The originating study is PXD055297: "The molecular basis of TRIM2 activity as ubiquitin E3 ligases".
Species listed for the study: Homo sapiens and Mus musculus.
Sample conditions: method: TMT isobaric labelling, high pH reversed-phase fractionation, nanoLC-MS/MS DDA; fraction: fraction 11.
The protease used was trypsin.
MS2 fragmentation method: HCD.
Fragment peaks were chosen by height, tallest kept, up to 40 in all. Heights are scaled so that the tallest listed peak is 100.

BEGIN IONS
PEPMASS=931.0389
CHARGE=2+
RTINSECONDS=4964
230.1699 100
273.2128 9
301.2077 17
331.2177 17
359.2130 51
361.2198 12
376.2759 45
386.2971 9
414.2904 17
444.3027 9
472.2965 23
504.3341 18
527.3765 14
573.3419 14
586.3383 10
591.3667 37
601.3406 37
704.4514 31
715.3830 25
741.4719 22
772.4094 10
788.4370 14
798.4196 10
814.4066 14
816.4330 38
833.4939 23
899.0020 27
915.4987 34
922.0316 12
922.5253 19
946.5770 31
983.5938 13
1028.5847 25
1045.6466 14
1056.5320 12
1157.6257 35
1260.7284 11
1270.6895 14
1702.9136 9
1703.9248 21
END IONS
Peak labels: tag ion 230.1699 | a1 331.2177 | b1 359.2130 | y1 376.2759 | a2 444.3027 | b2 472.2965 | y2 504.3341 | a3 573.3419 | y3 591.3667 | b3 601.3406 | y4 704.4514 | b4 715.3830 | a5 788.4370 | b5-H2O 798.4196 | b5 816.4330 | y5 833.4939 | b6 915.4987 | prec-H2O++ 922.0316 | prec-NH3++ 922.5253 | y6 946.5770 | b7 1028.5847 | y7 1045.6466 | b8 1157.6257 | y9 1260.7284
Peptide matches: {"(+229.16)-ELENTVLELSQK(+229.16)": "near certain"}
Bonds covered: 11 of 11 | Order not shown by the fragments: none